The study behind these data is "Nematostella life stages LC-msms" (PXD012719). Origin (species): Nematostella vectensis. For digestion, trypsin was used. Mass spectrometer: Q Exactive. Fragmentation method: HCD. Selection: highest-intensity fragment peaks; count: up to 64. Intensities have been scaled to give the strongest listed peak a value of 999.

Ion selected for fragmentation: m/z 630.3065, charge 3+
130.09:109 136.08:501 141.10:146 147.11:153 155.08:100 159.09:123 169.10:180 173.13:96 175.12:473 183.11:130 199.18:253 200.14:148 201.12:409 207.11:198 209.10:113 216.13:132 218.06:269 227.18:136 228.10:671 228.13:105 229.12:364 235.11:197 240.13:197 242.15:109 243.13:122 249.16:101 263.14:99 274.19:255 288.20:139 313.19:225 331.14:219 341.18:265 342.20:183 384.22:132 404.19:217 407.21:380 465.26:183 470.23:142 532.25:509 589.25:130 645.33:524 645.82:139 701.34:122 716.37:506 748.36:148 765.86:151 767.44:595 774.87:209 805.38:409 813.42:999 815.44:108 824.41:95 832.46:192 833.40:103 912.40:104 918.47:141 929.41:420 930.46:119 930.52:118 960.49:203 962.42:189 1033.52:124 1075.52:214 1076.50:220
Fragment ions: {"175.12": "y1 +R", "404.19": "y3 +ND", "532.25": "y4 +Q", "645.33": "y5 +L", "716.37": "y6 +A", "813.42": "y7 +P", "407.21": "y7++", "960.49": "y8 +F", "1075.52": "y9 +D", "645.82": "y11++ +SK", "774.87": "y13++ +EE", "228.10": "b2 +[Acetyl]-AN", "341.18": "b3 +L", "470.23": "b4 +E", "929.41": "b8", "701.34": "y12-H2O++", "765.86": "y13-H2O++", "313.19": "a3", "141.10": "internal PA-CO", "169.10": "internal PA", "200.14": "internal NL-CO", "216.13": "internal SK", "228.13": "internal NL", "242.15": "internal LQ", "243.13": "internal LE"}
Best match: [Acetyl]-ANLEESKDFPALQNDR
Est. probability: 0.99
Modified residues: acetylation on the N-terminus
Molecular formula: C80H125N23O30
Monoisotopic mass: 1887.8963 Da
Intensity explained: 50%
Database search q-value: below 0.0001
Source protein: Uroporphyrinogen decarboxylase (NEMVEDRAFT_v1g190553, A7SJQ0)
Species: Nematostella vectensis
Observed mass: 1887.898 Da
Residues whose order the peaks leave open: A1-N2, S6-K7, N14-D15